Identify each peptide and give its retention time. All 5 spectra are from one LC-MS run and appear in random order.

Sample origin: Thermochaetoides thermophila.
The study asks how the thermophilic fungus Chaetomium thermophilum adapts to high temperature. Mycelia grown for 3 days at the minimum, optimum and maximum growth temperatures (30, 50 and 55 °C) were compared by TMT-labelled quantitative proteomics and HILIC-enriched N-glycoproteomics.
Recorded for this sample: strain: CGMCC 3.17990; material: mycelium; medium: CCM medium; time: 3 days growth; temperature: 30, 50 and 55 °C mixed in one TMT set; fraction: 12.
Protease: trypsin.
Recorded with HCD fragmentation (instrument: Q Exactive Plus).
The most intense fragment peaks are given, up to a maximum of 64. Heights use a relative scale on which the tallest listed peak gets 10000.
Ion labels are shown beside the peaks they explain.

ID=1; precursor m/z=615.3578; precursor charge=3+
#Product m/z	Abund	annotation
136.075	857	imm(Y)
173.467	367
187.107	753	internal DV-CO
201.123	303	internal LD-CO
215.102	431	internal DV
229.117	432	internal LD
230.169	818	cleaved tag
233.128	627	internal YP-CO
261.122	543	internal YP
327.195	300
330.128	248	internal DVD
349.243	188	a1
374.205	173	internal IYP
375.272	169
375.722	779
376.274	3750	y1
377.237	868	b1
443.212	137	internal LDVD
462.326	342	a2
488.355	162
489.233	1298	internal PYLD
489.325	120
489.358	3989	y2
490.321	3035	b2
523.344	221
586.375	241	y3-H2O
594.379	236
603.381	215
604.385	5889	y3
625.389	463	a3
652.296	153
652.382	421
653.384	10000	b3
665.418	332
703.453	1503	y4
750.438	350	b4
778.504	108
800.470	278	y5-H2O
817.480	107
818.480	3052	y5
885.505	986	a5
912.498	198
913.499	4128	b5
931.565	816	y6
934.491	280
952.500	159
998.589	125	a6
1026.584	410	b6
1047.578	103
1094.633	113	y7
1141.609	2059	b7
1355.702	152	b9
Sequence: [TMT6plex]-FIYPYLDVDLK[TMT6plex] (very strong, 99%)
Retention time: 34.1 min

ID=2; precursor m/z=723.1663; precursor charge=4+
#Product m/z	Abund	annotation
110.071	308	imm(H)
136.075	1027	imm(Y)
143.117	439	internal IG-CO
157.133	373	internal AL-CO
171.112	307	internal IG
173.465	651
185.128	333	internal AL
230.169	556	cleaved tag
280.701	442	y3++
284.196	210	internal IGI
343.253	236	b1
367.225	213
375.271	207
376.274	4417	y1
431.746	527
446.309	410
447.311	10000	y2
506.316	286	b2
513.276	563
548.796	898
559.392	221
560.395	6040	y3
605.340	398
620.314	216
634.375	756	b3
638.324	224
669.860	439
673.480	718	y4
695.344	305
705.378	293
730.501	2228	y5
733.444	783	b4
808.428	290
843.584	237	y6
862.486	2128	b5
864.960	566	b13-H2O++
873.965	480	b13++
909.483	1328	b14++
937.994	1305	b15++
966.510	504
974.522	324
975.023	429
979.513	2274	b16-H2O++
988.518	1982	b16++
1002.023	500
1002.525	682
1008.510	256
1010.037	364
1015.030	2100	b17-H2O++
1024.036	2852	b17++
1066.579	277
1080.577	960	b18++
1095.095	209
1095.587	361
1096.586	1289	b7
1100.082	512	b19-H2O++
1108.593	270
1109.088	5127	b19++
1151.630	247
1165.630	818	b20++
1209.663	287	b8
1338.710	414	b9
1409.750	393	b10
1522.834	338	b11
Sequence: [TMT6plex]-LYQVEYALEAISHAGTAIGILAK[TMT6plex] (very strong, 99%)
Retention time: 37.9 min

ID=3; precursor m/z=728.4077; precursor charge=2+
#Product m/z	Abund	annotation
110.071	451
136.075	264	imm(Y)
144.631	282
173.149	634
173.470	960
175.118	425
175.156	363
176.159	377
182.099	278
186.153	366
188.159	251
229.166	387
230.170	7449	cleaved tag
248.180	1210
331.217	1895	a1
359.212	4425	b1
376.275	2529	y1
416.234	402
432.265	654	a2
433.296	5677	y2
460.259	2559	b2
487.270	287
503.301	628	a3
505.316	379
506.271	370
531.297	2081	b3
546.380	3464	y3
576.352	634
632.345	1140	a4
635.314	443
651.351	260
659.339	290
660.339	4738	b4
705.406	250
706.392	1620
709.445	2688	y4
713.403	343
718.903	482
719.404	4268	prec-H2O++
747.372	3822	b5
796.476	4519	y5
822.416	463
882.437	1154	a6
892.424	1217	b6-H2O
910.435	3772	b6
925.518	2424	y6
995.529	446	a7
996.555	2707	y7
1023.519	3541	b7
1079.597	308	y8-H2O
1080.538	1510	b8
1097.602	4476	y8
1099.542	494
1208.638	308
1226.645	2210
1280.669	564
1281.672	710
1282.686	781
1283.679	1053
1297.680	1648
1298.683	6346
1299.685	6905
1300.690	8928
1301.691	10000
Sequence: [TMT6plex]-ETAESYLGK[TMT6plex] (very strong, 99%)
Retention time: 18.8 min

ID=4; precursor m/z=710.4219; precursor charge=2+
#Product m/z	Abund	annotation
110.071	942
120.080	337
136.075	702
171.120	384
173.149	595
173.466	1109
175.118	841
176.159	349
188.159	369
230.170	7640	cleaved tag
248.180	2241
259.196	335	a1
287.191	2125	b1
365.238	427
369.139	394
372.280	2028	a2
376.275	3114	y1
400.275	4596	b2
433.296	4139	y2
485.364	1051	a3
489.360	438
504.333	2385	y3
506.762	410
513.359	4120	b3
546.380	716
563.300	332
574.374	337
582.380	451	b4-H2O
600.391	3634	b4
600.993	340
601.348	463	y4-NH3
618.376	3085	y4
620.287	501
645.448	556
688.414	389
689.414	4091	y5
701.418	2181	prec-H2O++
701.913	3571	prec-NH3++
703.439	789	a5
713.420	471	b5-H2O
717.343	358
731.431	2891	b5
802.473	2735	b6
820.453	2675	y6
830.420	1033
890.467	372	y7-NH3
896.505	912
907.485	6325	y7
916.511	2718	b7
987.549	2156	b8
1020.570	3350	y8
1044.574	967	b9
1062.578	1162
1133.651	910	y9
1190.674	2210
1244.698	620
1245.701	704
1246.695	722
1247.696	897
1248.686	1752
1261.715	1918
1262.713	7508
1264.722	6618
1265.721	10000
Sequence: [TMT6plex]-GLLSMANAGK[TMT6plex] (very strong, 99%)
Retention time: 23.5 min

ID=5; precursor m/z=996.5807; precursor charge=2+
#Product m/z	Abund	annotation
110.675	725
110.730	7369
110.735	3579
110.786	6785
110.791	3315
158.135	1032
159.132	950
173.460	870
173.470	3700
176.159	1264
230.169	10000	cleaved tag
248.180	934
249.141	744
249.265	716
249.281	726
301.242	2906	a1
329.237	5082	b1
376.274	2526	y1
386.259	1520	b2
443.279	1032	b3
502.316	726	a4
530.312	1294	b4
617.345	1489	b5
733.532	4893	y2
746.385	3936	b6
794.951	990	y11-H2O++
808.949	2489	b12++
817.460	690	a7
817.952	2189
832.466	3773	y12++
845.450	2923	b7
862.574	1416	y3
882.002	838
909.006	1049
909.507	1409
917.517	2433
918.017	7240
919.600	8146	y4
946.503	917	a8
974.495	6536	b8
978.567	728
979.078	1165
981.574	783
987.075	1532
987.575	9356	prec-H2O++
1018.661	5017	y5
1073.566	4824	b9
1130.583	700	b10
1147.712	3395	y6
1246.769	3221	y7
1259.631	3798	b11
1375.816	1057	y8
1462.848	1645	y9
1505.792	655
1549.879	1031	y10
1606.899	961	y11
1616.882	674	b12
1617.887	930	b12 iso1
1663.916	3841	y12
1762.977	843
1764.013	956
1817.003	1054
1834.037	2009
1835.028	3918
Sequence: [TMT6plex]-VGGSSEVEVGEK[TMT6plex]K[TMT6plex] (very strong, 99%)
Retention time: 14.0 min